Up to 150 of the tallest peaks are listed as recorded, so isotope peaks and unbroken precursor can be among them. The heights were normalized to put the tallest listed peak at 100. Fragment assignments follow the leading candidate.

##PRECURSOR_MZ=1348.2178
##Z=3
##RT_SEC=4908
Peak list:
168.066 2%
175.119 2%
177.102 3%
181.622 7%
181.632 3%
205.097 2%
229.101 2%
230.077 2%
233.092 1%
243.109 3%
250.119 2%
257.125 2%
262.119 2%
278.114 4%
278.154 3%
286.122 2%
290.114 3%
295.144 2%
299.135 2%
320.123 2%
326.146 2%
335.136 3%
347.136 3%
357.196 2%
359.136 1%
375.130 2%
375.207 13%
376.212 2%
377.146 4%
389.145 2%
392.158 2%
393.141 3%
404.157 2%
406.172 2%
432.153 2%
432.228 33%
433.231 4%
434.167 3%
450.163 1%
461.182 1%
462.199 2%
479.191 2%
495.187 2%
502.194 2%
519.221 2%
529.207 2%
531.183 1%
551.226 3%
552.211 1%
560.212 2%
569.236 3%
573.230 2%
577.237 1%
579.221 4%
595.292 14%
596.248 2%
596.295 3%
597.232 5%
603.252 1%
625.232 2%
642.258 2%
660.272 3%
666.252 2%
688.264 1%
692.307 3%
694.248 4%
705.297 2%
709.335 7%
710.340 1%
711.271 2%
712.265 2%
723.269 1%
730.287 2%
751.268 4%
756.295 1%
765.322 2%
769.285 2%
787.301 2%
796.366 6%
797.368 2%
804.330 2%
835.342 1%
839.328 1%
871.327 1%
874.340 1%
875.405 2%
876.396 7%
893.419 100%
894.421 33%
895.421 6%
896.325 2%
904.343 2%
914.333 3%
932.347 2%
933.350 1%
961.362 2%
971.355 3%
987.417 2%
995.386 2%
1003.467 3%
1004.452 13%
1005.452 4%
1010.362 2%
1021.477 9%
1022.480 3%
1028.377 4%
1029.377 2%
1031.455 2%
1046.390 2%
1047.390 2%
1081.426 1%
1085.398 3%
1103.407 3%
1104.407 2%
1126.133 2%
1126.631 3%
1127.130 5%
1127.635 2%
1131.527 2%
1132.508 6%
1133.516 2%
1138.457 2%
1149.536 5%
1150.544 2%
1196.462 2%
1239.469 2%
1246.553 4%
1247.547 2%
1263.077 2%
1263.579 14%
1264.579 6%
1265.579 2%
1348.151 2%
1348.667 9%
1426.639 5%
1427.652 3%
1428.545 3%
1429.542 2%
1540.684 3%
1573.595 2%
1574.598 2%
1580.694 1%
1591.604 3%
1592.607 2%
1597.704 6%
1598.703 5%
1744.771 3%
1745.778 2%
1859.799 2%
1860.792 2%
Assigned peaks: 177.102 a2; 205.097 b2; 229.101 int. PM; 230.077 int. ND; 243.109 int. NQ; 250.119 int. NY-CO; 257.125 int. QQ; 262.119 b3; 278.114 int. NY; 278.154 y2; 286.122 int. GPM; 299.135 int. PSN; 320.123 int. FGD; 326.146 int. PGGN; 335.136 int. GNY; 357.196 y3-H2O; 359.136 b4-H2O; 375.207 y3; 376.212 y3 M+1; 377.146 b4; 392.158 int. NYN; 393.141 int. YND; 406.172 a5; 432.228 y4; 433.231 y4 M+1; 434.167 b5; 462.199 int. PSNY; 519.221 int. PSNYG; 569.236 a6; 579.221 b6-H2O; 595.292 y5; 596.295 y5 M+1; 597.232 b6; 692.307 y6-NH3; 694.248 b7-H2O; 709.335 y6; 710.340 y6 M+1; 751.268 b8-H2O; 769.285 b8; 796.366 y7; 797.368 y7 M+1; 875.405 y8-H2O; 876.396 y8-NH3; 893.419 y8; 894.421 y8 M+1; 895.421 y8 M+2; 904.343 a9; 914.333 b9-H2O; 932.347 b9; 933.350 b9 M+1; 971.355 b10-H2O; 1003.467 y9-H2O; 1004.452 y9-NH3; 1005.452 y9-NH3 M+1; 1021.477 y9; 1022.480 y9 M+1; 1028.377 b11-H2O; 1029.377 b11-H2O M+1; 1046.390 b11; 1047.390 b11 M+1; 1085.398 b12-H2O; 1103.407 b12; 1104.407 b12 M+1; 1131.527 y10-H2O; 1132.508 y10-NH3; 1133.516 y10-NH3 M+1; 1149.536 y10; 1150.544 y10 M+1; 1239.469 b14-H2O; 1246.553 y11-NH3; 1247.547 y11-NH3 M+1; 1263.579 y11; 1264.579 y11 M+1; 1265.579 y11 M+2; 1426.639 y12; 1427.652 y12 M+1; 1428.545 b16; 1429.542 b16 M+1; 1540.684 y13; 1573.595 b17-H2O; 1574.598 b17-H2O M+1; 1580.694 y14-NH3; 1591.604 b17; 1592.607 b17 M+1; 1597.704 y14; 1598.703 y14 M+1; 1744.771 y15; 1745.778 y15 M+1; 1859.799 y16; 1860.792 y16 M+1
Putative peptide: GFGDGYN[+0.9840]GYGGGPGGNYGSGNYNDFGNYNQQPSNYGPMK
Certainty: 0.95
Modifications: deamidation on N7 | Matched intensity: 79% | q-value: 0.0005 | Measured neutral mass: 4041.632 Da

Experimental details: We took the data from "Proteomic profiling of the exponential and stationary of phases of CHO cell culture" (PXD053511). Sample species: Cricetulus griseus. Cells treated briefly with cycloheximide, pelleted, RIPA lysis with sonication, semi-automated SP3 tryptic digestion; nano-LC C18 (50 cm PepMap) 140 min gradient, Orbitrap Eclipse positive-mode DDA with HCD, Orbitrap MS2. Conditions of this sample: strain: CHO-K1GS (non-antibody producing); material: cell pellet; medium: CD FortiCHO with 4 mM L-glutamine; treatment: cycloheximide before harvest; dose: 100 µg/ml for 5 min; time: 96 h (exponential phase). The enzyme used for digestion was trypsin. These are HCD spectra acquired on Orbitrap Eclipse.